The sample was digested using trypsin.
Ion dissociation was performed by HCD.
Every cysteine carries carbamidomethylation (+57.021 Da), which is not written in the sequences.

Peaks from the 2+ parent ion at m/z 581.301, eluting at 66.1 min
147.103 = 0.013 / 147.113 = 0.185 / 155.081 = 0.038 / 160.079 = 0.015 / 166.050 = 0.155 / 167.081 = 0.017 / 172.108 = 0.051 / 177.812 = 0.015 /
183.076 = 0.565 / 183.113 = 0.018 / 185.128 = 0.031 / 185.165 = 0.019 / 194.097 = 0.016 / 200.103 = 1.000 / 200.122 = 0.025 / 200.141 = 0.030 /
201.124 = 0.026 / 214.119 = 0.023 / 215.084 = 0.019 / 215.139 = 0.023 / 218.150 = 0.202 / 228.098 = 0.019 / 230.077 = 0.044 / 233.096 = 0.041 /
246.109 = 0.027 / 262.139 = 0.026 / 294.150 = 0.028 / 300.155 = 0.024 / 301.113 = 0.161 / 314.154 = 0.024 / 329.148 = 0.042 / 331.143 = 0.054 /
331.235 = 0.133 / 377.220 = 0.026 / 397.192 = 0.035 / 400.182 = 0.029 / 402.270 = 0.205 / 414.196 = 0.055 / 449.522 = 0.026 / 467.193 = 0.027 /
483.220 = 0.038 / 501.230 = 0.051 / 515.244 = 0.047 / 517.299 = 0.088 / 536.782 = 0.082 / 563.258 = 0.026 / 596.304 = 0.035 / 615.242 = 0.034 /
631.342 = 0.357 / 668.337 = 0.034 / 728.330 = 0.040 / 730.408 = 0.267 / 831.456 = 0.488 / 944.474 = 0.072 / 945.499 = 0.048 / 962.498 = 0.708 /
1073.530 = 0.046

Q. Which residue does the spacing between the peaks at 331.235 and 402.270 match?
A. Subtraction gives 71.035, which matches the residue mass of alanine (A) (71.037).

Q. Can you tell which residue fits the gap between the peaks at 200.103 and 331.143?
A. Gap: 131.040 | Match: methionine (M) | Residue mass: 131.040

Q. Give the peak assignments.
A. 147.113 (y1), 172.108 (a2), 183.076 (b2-NH3), 185.128 (internal AL), 200.103 (b2), 200.141 (y2-H2O), 201.124 (y2-NH3), 214.119 (internal VN), 215.084 (internal MT-H2O), 218.150 (y2), 230.077 (internal ND), 233.096 (internal MT), 300.155 (internal DAL), 301.113 (internal NDA), 329.148 (internal VND), 331.143 (b3), 331.235 (y3), 400.182 (internal VNDA), 402.270 (y4), 414.196 (internal NDAL), 517.299 (y5), 536.782 (y10-H2O(2+)), 631.342 (y6), 730.408 (y7), 831.456 (y8), 962.498 (y9), 1073.530 (y10-NH3)

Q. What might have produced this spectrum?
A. AQMTVNDALAK (very strong, 99%)

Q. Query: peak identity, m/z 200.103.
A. Ion: b2. m/z: 200.103. Corresponds to the first 2 residues (AQ), charge 1+.

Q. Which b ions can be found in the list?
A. b2 and b3.